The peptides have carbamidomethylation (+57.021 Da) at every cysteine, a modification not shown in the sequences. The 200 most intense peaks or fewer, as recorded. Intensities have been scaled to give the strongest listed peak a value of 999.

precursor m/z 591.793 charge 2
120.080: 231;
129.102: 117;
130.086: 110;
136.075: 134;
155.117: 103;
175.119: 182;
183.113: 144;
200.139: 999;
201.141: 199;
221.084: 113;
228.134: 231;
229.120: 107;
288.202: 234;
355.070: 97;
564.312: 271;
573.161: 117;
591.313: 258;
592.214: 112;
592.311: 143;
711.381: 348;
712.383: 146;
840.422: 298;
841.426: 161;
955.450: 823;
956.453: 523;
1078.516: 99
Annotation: y1 at 175.119; y2 at 288.202; y4 at 564.312; y5 at 711.381; y6 at 840.422; y7 at 955.450; b2 at 228.134; a2 at 200.139; internal-LD at 229.120; imm(F) at 120.080; a2 13C at 201.141; y5 13C at 712.383; y6 13C at 841.426; y7 13C at 956.453
First choice: NLDEFFEIR 99%
Molecular formula: C54H79N13O17
Calculated mass: 1181.5717 Da
Intensity explained: 75%
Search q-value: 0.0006

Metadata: Sample details: material: biological traces on historical clothing; extract: SDS-PAGE single band, trypsin digest. The protease used was trypsin. Instrument | Orbitrap Astral.